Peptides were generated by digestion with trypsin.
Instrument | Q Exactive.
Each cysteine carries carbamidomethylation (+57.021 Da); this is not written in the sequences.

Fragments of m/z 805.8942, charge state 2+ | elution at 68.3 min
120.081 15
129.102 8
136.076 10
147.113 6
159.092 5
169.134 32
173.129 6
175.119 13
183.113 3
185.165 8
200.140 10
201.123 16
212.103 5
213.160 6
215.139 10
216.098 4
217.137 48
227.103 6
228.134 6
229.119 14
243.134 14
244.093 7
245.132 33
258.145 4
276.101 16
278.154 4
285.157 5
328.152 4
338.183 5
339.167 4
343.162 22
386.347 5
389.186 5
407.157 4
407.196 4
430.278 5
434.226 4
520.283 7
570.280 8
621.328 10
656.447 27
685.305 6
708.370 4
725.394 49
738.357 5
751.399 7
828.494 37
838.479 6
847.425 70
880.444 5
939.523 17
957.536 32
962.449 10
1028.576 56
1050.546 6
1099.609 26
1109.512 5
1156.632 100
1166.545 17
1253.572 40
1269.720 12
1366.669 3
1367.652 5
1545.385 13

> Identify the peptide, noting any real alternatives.
1. LMISGFDPETLEMK (confidence 0.99)

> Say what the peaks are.
847.425: y7
217.137: a2
1253.572: y11
245.132: b2
1166.545: y10
120.081: F immonium
621.328: y5
962.449: y8
129.102: y1-H2O
570.280: internal-PETLE
520.283: y4
147.113: y1
1109.512: y9
389.186: y3-H2O
328.152: internal-PET
278.154: y2
407.196: y3
407.157: internal-SGFD
258.145: internal-ISG
1366.669: y12
Likely co-fragmented peptide: VENLGAAEGDLLAAIR, charge 2, m/z 806.44; its peaks: y1 175.119, b2 229.119, b3 343.162, y4 430.278, y6 656.447, y8 828.494, y9 957.536, y10 1028.576, y11 1099.609, y12 1156.632, y13 1269.720